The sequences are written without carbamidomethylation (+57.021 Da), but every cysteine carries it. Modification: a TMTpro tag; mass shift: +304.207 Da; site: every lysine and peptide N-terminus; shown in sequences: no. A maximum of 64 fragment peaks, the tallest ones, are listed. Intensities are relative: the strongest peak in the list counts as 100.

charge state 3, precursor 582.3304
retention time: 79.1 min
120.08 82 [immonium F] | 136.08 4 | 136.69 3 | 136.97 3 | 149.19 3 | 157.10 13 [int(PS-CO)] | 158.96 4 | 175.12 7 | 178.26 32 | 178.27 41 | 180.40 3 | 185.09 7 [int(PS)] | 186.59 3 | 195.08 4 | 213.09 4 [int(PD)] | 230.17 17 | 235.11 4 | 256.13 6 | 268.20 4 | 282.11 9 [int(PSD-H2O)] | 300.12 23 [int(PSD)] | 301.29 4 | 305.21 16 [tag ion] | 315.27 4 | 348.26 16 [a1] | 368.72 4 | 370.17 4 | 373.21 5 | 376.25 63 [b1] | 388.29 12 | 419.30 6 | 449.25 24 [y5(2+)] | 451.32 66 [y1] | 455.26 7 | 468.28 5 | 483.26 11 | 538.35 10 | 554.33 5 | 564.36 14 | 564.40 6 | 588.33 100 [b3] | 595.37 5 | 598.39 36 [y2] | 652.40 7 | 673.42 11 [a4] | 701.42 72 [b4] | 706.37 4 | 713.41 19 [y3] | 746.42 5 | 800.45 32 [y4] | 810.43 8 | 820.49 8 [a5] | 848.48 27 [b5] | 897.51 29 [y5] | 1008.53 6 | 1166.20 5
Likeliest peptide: APDLFPSDFK
Estimated confidence: confident
Mods: only the fixed ones
Precursor mass error: +0.1 ppm
Bonds covered: 8 of 9
Protein: Transcription initiation factor IIB (Gtf2b, P62915)
Position in protein: 296-305
Protein's organism: Mus musculus

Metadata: The sample was prepared from Mus musculus. Conditions of this sample: material: heart. Enzyme used for proteolysis: trypsin. Fragment spectra were generated by HCD and measured on Orbitrap Fusion Lumos.